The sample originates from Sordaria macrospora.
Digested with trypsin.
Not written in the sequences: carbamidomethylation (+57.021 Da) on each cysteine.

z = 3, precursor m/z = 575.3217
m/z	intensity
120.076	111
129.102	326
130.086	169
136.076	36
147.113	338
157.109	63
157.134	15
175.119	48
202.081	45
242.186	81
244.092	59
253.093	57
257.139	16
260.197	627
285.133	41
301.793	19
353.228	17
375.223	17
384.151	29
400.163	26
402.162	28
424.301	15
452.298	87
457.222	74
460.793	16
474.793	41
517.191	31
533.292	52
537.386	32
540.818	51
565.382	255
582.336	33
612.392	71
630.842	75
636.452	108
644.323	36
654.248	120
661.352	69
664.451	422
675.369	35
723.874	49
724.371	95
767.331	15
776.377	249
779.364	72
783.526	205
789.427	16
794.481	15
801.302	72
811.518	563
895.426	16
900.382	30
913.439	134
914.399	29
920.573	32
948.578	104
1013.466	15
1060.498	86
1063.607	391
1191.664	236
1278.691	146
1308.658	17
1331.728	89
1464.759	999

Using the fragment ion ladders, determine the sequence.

For the precursor at m/z 575.3217 in charge state 3+, the neutral mass is 1722.943 Da.

y series, read from the C-terminus, starting from water plus a proton (19.018):
y1 147.113: +128.095 = K
y2 260.197: +113.084 = L/I
y3 375.223: +115.026 = D
y5 533.292: +158.069 = a mass that would fit A + S, or G + T
y6 661.352: +128.060 = Q
y7 776.377: +115.025 = D
y8 913.439: +137.062 = H
y9 1060.498: +147.059 = F
Between the last y ion and the whole peptide (MH+): 663.45 = a stretch that the mass alone does not identify

Reading from the N-terminal end, the b series starts at a proton (1.007):
b(n) 353.228: +352.221 = a stretch that the mass alone does not identify
b(n) 452.298: +99.070 = V
b(n) 565.382: +113.084 = L/I
b(n) 664.451: +99.069 = V
b(n) 811.518: +147.067 = F
b(n) 948.578: +137.060 = H
b(n) 1063.607: +115.029 = D
b(n) 1191.664: +128.057 = Q
b(n) 1278.691: +87.027 = S
b(n) 1464.759: +186.068 = a mass that would fit W, or A + D, or E + G
Delta mass, final b ion to full peptide (MH+ minus water): 241.18 = a mass that would fit K + L/I

Between the cleavages of b 1278.691 and y 375.223, by the precursor mass: 71.04 = A

What the steps support is <352.221>VLVFHDQSADLK; they leave the rest open. I and L are not distinguished.

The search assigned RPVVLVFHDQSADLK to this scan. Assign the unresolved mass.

352.221: RPV, 352.222 by calculation
Total: 1722.942 Da calculated, 1722.943 Da from the precursor.

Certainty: confident
Explained peaks: 129.102 [y1-H2O], 130.086 [y1-NH3], 147.113 [y1], 242.186 [y2-H2O], 244.092 [DQ internal], 253.093 [HD internal], 257.139 [FH-CO internal], 260.197 [y2], 285.133 [FH internal], 353.228 [b3], 375.223 [y3], 400.163 [FHD internal], 402.162 [DQSA internal], 424.301 [a4], 452.298 [b4], 457.222 [y8++], 474.793 [b8++], 533.292 [y5], 537.386 [a5], 565.382 [b5], 630.842 [b11-H2O++], 636.452 [a6], 644.323 [y6-NH3], 661.352 [y6], 664.451 [b6], 675.369 [b12++], 723.874 [b13-H2O++], 724.371 [b13-NH3++], 776.377 [y7], 783.526 [a7], 789.427 [b14++], 811.518 [b7], 895.426 [y8-H2O], 913.439 [y8], 948.578 [b8], 1060.498 [y9], 1063.607 [b9], 1191.664 [b10], 1278.691 [b11], 1331.728 [b12-H2O], 1464.759 [b13]